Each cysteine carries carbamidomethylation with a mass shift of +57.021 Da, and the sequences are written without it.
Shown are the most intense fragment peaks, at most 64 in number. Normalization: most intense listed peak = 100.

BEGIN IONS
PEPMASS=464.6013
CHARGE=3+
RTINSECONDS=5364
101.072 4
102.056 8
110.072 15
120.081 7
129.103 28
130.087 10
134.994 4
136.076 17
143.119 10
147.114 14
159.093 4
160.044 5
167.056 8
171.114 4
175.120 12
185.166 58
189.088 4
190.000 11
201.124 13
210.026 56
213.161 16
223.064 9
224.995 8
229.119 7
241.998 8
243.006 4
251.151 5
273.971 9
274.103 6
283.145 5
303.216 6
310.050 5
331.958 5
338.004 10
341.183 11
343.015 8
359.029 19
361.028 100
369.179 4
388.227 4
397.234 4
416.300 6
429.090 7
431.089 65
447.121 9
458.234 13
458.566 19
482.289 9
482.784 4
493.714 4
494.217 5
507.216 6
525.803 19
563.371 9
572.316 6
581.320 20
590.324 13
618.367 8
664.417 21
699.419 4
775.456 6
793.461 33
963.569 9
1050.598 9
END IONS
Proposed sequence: LVESGIETFIKR
ID confidence: 0.99
Also possible: n/a
Mods: none; Monoisotopic mass: 1390.7820 Da; Share of listed intensity explained: 30%; Backbone bonds with an ion: 9 of 11; Observed mass: 1390.782 Da
Identified fragments: 102.056 Imm-E; 120.081 Imm-F; 175.120 y1; 185.166 a2; 213.161 b2; 274.103 int. ESG; 303.216 y2; 388.227 y6-H2O++; 397.234 y6++; 416.300 y3; 482.289 y8++; 525.803 y9++; 563.371 y4; 590.324 y10++; 664.417 y5; 775.456 y6-H2O; 793.461 y6; 963.569 y8; 1050.598 y9

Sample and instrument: enzyme=trypsin. The instrument in this experiment was Q Exactive.